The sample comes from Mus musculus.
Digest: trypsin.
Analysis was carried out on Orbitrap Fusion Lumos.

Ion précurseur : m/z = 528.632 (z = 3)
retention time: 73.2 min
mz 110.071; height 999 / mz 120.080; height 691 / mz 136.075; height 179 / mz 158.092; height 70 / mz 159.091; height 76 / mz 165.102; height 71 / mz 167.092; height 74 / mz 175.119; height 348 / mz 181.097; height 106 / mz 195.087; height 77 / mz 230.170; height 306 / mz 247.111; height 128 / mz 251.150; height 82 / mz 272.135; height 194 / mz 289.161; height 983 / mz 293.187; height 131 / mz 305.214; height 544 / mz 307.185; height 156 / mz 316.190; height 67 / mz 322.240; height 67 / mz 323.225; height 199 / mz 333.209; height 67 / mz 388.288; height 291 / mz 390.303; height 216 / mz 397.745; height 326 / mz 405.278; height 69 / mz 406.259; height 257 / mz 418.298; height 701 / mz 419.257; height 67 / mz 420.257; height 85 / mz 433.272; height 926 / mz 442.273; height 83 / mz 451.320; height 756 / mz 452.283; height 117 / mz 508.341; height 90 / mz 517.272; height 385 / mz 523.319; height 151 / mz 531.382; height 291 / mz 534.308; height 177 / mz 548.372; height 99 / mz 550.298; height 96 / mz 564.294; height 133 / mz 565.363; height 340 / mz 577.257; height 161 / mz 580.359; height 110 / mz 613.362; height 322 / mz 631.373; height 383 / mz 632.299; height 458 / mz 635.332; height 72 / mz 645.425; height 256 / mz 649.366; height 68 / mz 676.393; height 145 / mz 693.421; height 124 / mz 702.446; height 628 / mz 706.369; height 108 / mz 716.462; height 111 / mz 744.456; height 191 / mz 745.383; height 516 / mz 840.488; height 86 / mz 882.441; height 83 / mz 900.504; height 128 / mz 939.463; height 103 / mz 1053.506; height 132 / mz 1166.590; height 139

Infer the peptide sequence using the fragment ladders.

The precursor at m/z 528.632, charge 3+, has a neutral mass of 1582.874 Da.

y ladder from the C-terminus, baseline water + proton = 19.018:
y1 175.119: +156.101 = R
y2 289.161: +114.042 = N
y4 517.272: +228.111 = perhaps D + L/I, or E + V, or M + P (order unknown)
y5 632.299: +115.027 = D
y6 745.383: +113.084 = L/I
y7 882.441: +137.058 = H
y8 939.463: +57.022 = G
y9 1053.506: +114.043 = N
y10 1166.590: +113.084 = L/I
Delta mass, final y ion to intact peptide (MH+): 417.29 = L/I with the terminal +304.21

b ladder from the N-terminus, baseline proton = 1.007:
b1 418.298: +417.291 = L/I with the terminal +304.21
b2 531.382: +113.084 = L/I
b3 645.425: +114.043 = N
b4 702.446: +57.021 = G

Combined: (tmtpro)-LLNGHLD[228.111 Da]NR. These steps give only the mass of each gap. Leu and Ile weigh the same, so both are written L.

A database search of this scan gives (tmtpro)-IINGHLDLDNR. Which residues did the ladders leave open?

228.111 = LD (calculated 228.111)
Whole peptide: calculated 1582.875 Da, measured 1582.874.

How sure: 99%
Fragment annotation: H immonium 110.071 | y1-NH3 158.092 | int. GH-CO 167.092 | y1 175.119 | int. GH 195.087 | int. HL 251.150 | y2-NH3 272.135 | y2 289.161 | intact tag 305.214 | a1 390.303 | b1 418.298 | b5(2+) 420.257 | y4 517.272 | b2 531.382 | b7(2+) 534.308 | y5 632.299 | b3 645.425 | b4 702.446 | y6 745.383 | y7 882.441 | y8 939.463 | y9 1053.506 | y10 1166.590